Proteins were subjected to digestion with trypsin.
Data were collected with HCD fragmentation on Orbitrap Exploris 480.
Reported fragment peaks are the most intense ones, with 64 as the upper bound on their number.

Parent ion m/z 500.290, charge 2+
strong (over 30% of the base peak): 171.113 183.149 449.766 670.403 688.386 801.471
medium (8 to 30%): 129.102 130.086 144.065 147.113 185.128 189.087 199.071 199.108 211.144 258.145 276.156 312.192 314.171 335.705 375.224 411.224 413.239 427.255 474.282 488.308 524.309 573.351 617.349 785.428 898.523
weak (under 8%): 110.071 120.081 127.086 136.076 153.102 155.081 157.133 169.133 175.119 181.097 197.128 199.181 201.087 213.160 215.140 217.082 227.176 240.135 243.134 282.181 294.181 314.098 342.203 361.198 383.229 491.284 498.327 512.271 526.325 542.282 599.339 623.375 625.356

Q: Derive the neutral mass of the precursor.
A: Applying (m/z − 1.00728) × 2 yields 998.565 Da.

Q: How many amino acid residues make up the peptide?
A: Residue count: 9.

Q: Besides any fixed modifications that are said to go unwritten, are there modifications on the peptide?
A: No modification to report.

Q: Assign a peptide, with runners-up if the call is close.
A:
1) TPLAELVEK (almost certain, 99%)

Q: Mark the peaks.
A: y1-H2O at 129.102, y1-NH3 at 130.086, y1 at 147.113, int. LA-CO at 157.133, a2 at 171.113, b2-H2O at 181.097, int. PL-CO at 183.149, int. LA at 185.128, b2 at 199.108, int. AE at 201.087, int. PL at 211.144, int. LV at 213.160, int. EL-CO at 215.140, int. EL at 243.134, y2-H2O at 258.145, y2 at 276.156, int. PLA at 282.181, b3-H2O at 294.181, b3 at 312.192, int. LAE at 314.171, int. ELV at 342.203, y3 at 375.224, b4 at 383.229, int. PLAE at 411.224, int. AELV at 413.239, int. LAEL at 427.255, y8^2+ at 449.766, y4 at 488.308, prec-H2O^2+ at 491.284, b5 at 512.271, int. PLAEL at 524.309, y5-H2O at 599.339, y5 at 617.349, int. PLAELV at 623.375, b6 at 625.356, y6 at 688.386, y7 at 801.471, y8 at 898.523
Further peaks fit a co-eluting peptide: DTDPVIWR (2+, m/z 501.26): y1 at 175.119, b2 at 217.082, y2 at 361.198, y3 at 474.282, y4 at 573.351, y5 at 670.403, y6 at 785.428